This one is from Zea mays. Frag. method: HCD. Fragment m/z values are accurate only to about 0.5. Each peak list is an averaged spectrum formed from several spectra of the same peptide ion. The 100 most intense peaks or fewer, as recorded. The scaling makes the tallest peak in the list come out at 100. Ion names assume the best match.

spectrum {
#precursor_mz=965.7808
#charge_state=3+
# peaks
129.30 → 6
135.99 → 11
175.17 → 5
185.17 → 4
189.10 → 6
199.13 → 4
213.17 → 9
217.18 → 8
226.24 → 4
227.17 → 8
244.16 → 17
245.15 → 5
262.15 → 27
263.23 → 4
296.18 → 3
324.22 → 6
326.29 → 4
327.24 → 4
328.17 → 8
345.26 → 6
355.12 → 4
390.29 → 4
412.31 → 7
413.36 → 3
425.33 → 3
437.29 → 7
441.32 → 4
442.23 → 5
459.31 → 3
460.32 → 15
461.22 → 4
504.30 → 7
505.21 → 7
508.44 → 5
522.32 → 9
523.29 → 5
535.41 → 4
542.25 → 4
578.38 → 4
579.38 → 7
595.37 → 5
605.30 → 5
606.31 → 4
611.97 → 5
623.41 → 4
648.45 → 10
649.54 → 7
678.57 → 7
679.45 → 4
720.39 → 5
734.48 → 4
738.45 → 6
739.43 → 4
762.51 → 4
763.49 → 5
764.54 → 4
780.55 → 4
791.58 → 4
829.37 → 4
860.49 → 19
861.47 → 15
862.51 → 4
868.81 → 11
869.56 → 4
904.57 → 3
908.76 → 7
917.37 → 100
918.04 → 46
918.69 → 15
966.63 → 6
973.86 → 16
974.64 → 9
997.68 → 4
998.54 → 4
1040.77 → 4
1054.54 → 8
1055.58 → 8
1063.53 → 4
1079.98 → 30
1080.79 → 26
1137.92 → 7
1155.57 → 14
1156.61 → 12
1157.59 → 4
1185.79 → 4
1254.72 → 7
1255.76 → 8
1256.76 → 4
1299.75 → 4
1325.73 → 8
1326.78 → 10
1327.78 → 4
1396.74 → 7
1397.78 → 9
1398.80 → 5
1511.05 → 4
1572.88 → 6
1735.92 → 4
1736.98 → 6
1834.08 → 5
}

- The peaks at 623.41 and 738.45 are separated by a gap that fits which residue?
  Difference 115.04, in line with aspartate (D) (residue mass 115.03).

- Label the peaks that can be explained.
  175.17 y(1)+, 262.15 y(2)+, 535.41 y(5)+, 648.45 y(6)+, 763.49 y(7)+, 860.49 y(8)+, 997.68 y(9)+, 1054.54 y(10)+, 1155.57 y(11)+, 578.38 y(11)++, 1254.72 y(12)+, 1325.73 y(13)+, 1396.74 y(14)+, 1735.92 y(17)+, 868.81 y(17)++, 917.37 y(18)++, 973.86 y(19)++, 1079.98 y(21)++, 217.18 b(2)+, 345.26 b(3)+, 460.32 b(4)+, 623.41 b(5)+, 738.45 b(6)+, 1063.53 b(9)+, 244.16 y(2)-H2O+, 199.13 b(2)-H2O+, 328.17 b(3)-NH3+, 442.23 b(4)-H2O+, 605.30 b(5)-H2O+, 135.99 Imm-Y, 461.22 b(4)+ iso1, 1156.61 y(11)+ iso1

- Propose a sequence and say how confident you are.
  * SEQDYDPDLPPELAAVTGHPDISADSR (very strong, 99%)